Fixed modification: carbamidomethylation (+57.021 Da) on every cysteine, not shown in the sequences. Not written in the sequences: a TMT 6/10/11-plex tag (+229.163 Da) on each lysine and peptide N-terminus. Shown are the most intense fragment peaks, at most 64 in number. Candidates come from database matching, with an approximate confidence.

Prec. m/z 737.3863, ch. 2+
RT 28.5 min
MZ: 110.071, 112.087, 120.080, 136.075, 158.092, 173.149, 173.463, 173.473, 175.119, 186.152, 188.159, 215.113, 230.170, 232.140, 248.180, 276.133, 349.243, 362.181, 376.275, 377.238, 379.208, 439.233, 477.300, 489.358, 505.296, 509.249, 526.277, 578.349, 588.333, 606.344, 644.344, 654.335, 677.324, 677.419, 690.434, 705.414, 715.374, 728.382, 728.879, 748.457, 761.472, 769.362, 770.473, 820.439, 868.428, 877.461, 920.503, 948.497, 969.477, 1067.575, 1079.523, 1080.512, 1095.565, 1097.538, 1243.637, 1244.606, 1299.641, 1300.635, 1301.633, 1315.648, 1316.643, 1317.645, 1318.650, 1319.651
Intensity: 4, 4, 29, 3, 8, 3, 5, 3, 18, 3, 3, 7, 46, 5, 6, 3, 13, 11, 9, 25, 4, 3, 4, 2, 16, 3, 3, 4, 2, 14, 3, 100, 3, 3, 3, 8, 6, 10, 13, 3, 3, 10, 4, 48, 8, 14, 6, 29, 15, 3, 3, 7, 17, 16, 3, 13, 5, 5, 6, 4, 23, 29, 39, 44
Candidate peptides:
  FQTVDGAFFGR (prob. 99%)
PTMs: only the fixed ones
Calculated mass: 1472.7615 Da
Bond coverage: 10 of 10
Organism: Chaetomium thermophilum
Order not shown by the fragments: none
Peak annotations: imm(R-NH3) (112.087); imm(F) (120.080); y1-NH3 (158.092); y1 (175.119); y2-NH3 (215.113); tag ion (230.170); y2 (232.140); int GAF (276.133); a1 (349.243); y3-NH3 (362.181); b1 (377.238); y3 (379.208); a2 (477.300); b2 (505.296); y4-NH3 (509.249); y4 (526.277); a3 (578.349); b3-H2O (588.333); b3 (606.344); y6 (654.335); a4 (677.419); b4 (705.414); prec-H2O^2+ (728.382); prec-NH3^2+ (728.879); y7 (769.362); b5 (820.439); y8 (868.428); b6 (877.461); a7 (920.503); b7 (948.497); y9 (969.477); a8 (1067.575); y10-H2O (1079.523); y10-NH3 (1080.512); b8 (1095.565); y10 (1097.538)

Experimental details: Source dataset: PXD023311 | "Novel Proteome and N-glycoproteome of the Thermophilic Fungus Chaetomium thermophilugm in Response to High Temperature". Sample origin: Thermochaetoides thermophila. Experimental condition: strain: CGMCC 3.17990; material: mycelium; medium: CCM medium; time: 3 days growth; temperature: 30, 50 and 55 °C mixed in one TMT set; fraction: 18. The digest was prepared with trypsin. Instrument used: Q Exactive Plus. Fragmentation used: HCD.